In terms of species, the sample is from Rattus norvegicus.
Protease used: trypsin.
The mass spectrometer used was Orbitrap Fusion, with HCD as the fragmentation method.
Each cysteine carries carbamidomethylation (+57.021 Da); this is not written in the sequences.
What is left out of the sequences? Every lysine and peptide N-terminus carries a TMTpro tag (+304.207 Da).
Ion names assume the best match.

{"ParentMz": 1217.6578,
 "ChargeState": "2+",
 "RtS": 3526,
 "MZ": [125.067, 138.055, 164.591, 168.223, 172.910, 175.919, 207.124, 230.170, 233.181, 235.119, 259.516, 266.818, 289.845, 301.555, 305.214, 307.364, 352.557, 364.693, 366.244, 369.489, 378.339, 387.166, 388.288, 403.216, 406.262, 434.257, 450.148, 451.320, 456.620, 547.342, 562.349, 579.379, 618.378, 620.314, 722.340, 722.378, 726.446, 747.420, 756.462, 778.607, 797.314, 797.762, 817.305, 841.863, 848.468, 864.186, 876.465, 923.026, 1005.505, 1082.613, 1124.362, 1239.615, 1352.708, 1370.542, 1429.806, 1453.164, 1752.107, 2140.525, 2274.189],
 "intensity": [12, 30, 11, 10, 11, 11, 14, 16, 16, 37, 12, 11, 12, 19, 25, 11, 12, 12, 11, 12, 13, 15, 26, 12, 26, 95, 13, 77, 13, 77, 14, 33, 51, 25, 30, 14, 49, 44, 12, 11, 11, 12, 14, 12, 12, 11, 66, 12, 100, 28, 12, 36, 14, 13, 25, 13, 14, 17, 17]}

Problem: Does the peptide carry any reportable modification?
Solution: No.

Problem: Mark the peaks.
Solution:
451.320 → y1 +K
579.379 → y2 +Q
726.446 → y3 +F
1082.613 → y6 +VEQ
1429.806 → y9 +PHL
434.257 → b1 +E
547.342 → b2 +L
618.378 → b3 +A
747.420 → b4 +E
876.465 → b5 +E
1005.505 → b6 +E
1239.615 → b8 +PH
620.314 → b8²⁺
1352.708 → b9 +L
562.349 → y2-NH3
406.262 → a1
848.468 → a5
207.124 → int PH-CO
235.119 → int PH
305.214 → cleaved tag

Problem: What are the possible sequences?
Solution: ELAEEEPHLVEQFQK
Conf.: 0.99